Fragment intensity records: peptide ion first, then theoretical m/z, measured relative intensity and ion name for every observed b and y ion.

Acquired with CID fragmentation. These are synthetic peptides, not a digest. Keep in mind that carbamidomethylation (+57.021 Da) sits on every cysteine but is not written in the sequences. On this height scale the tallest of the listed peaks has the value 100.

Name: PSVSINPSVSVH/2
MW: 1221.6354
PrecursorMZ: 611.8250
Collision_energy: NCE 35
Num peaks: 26
185.092 5 b2
255.145 3 y2
284.160 9 b3
313.169 2 y6++
342.177 18 y3
370.190 2 y7++
371.193 14 b4
426.732 3 y8++
441.246 6 y4
470.248 8 y9++
484.277 16 b5
519.783 8 y10++
528.278 11 y5
563.299 20 y11++
598.320 16 b6
625.330 95 y6
695.372 3 b7
739.373 100 y7
782.404 3 b8
852.457 34 y8
881.473 8 b9
939.489 70 y9
968.505 2 b10
1038.558 26 y10
1067.573 8 b11
1125.590 12 y11

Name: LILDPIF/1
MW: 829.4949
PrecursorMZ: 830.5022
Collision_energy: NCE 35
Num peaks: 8
279.170 3 y2
340.259 1 b3
376.223 98 y3
455.286 21 b4
491.250 33 y4
552.339 23 b5
604.334 23 y5
665.423 100 b6

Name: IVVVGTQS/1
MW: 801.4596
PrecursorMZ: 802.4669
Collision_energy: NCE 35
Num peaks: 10
312.228 12 b3
335.156 3 y3
392.178 9 y4
411.297 16 b4
468.318 10 b5
491.246 58 y5
569.366 30 b6
590.314 46 y6
689.383 2 y7
697.424 100 b7

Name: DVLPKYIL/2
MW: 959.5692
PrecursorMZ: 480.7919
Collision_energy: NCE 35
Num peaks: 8
215.103 36 b2
328.187 36 b3
373.744 18 y6++
415.245 5 b7++
633.397 100 y5
716.398 5 b6
746.481 49 y6
829.482 34 b7

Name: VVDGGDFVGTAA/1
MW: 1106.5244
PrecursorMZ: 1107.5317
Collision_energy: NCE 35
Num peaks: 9
543.241 2 b6
565.298 3 y6
690.309 24 b7
789.378 63 b8
794.368 2 y9
846.399 9 b9
909.395 12 y10
947.447 40 b10
1018.484 100 b11

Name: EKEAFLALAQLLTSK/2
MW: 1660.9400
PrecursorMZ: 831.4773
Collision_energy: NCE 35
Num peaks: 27
258.145 3 b2
335.193 20 y3
387.187 11 b3
448.277 13 y4
458.225 5 b4
561.361 15 y5
605.293 9 b5
689.419 30 y6
714.909 1 b13++
718.377 18 b6
758.424 2 b14++
760.456 76 y7
766.956 15 y14++
789.414 18 b7
873.540 65 y8
902.498 25 b8
944.578 100 y9
973.535 19 b9
1057.662 76 y10
1101.594 9 b10
1204.730 43 y11
1214.678 14 b11
1275.767 29 y12
1327.762 29 b12
1404.810 28 y13
1428.810 8 b13
1515.842 2 b14

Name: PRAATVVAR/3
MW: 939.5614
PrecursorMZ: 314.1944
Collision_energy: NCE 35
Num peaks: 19
173.116 26 y3++
175.119 3 y1
198.621 7 b4++
222.650 16 y4++
246.156 49 y2
249.145 26 b5++
254.161 2 b2
273.174 6 y5++
298.679 49 b6++
308.692 83 y6++
325.198 3 b3
344.211 2 y7++
345.224 100 y3
348.214 11 b7++
396.235 10 b4
422.262 3 y8++
444.293 14 y4
497.283 33 b5
596.352 17 b6

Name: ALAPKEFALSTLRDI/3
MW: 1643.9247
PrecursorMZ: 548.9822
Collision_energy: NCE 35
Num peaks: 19
185.128 18 b2
256.166 27 b3
353.218 27 b4
403.230 36 y3
409.243 18 y7++
414.734 27 b8++
471.276 100 b9++
514.792 55 b10++
516.314 82 y4
565.316 27 b11++
617.362 55 y5
621.858 27 b12++
695.390 36 y12++
699.909 73 b13++
704.394 73 y6
730.909 55 y13++
757.424 64 b7
828.461 55 b8
941.545 27 b9

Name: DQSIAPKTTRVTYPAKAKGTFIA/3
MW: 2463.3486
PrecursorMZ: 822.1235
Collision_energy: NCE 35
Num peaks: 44
244.093 6 b2
331.125 6 b3
444.209 3 b4
453.774 1 y9++
502.300 2 y10++
508.277 1 y5
515.246 6 b5
549.799 2 b10++
583.832 3 y11++
599.333 2 b11++
612.299 2 b6
634.356 3 y12++
636.372 7 y6
649.857 6 b12++
683.890 2 y13++
707.409 8 y7
731.388 7 b13++
740.394 3 b7
761.941 3 y14++
779.915 8 b14++
812.464 2 y15++
815.433 1 b15++
835.504 2 y8
841.441 1 b8
862.988 7 y16++
879.481 8 b16++
906.541 6 y9
914.999 10 b17++
927.036 3 y17++
942.489 2 b9
975.562 100 y18++
979.047 16 b18++
1003.594 15 y10
1007.558 2 b19++
1011.081 81 y19++
1058.081 2 b20++
1067.623 33 y20++
1098.590 2 b10
1111.139 45 y21++
1131.616 6 b21++
1166.657 3 y11
1267.704 2 y12
1298.706 2 b12
1461.770 2 b13